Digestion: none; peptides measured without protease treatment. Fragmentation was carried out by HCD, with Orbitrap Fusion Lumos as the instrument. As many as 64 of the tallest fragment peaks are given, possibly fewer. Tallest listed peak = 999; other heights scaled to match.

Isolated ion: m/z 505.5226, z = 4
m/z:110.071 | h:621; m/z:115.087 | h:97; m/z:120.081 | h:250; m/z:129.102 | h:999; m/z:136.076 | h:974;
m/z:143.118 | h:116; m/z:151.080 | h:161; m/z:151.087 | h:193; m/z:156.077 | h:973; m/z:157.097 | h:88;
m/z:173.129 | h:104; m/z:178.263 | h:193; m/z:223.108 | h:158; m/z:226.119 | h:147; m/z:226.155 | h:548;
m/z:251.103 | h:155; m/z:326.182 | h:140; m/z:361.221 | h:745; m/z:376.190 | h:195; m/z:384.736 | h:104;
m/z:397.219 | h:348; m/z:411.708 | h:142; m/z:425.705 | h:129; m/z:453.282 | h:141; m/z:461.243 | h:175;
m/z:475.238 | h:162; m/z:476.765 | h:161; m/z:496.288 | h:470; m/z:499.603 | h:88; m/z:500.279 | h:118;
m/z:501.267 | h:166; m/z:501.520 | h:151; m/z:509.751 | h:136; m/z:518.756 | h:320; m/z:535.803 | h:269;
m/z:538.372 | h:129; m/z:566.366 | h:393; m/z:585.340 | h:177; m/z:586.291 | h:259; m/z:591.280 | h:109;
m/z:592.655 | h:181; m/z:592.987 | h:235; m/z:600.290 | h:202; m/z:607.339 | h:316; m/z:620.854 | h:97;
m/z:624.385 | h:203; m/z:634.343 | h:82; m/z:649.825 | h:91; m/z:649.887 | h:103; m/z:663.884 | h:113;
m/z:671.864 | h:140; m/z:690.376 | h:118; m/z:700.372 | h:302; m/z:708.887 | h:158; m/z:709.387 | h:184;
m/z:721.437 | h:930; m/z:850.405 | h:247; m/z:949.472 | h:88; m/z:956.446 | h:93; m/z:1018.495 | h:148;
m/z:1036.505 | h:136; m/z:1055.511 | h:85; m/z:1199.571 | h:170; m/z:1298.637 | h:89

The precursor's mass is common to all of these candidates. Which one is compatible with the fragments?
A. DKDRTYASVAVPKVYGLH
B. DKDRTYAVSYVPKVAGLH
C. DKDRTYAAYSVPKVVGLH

Candidate B, DKDRTYAVSYVPKVAGLH. Number of matched b and y ions: 9 for A, 21 for B and 7 for C.

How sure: 0.98
Annotated peaks: 156.077 y1+ | 326.182 y3+ | 397.219 y4+ | 496.288 y5+ | 624.385 y6+ | 721.437 y7+ | 361.221 y7++ | 535.803 y10++ | 585.340 y11++ | 620.854 y12++ | 592.655 y16+++ | 476.765 y17++++ | 850.405 b7+ | 425.705 b7++ | 949.472 b8+ | 475.238 b8++ | 1036.505 b9+ | 518.756 b9++ | 1199.571 b10+ | 600.290 b10++ | 1298.637 b11+ | 649.825 b11++ | 226.119 b2-H2O+ | 1018.495 b9-H2O+ | 509.751 b9-H2O++ | 591.280 b10-H2O++ | 501.267 precursor-NH3++++ | 223.108 internal SY-CO | 226.155 internal PK | 251.103 internal SY | 453.282 internal PKVAG | 566.366 internal PKVAGL | 110.071 imm H | 136.076 imm Y | 501.520 precursor-NH3++++ isotope | 592.987 y16+++ isotope